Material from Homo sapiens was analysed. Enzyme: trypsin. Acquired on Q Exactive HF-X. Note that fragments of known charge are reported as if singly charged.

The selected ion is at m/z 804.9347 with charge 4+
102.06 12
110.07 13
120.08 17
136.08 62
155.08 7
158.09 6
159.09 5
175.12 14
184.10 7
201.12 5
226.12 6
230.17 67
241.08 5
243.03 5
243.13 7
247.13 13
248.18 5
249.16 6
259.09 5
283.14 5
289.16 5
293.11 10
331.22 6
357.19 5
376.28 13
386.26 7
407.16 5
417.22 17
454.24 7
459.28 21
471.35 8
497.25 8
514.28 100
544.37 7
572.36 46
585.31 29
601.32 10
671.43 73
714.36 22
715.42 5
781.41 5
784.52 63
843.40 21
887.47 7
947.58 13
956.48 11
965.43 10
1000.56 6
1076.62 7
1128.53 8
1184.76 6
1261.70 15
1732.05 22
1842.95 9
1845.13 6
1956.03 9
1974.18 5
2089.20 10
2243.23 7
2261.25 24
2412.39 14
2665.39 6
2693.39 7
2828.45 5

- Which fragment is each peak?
  immonium E 102.06, immonium Y 136.08, internal-PG 155.08, y1-NH3+ 158.09, y1+ 175.12, internal-APG 226.12, intact tag 230.17, internal-EE-H2O 241.08, internal-LE 243.13, internal-EE 259.09, internal-PGAG 283.14, y3+ 289.16, internal-YE 293.11, b1+ 331.22, internal-YEN 407.16, y5+ 417.22, b2+ 459.28, internal-LK[TMT6plex] 471.35, y6-NH3+ 497.25, y6+ 514.28, a3+ 544.37, b3+ 572.36, y7+ 585.31, b4+ 671.43, y8+ 714.36, internal-K[TMT6plex]LED 715.42, b5+ 784.52, y9+ 843.40, b6+ 947.58, y10+ 956.48, b7+ 1076.62, y12+ 1128.53, b9+ 1261.70, b11+ 1732.05, y16+ 1842.95, b12+ 1845.13, y17+ 1956.03, b13+ 1974.18, b14+ 2089.20, b16-H2O+ 2243.23, b16+ 2261.25

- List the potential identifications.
  [TMT6plex]-TQLVLYENALK[TMT6plex]LEDGDIEEAPGAGGR (99%)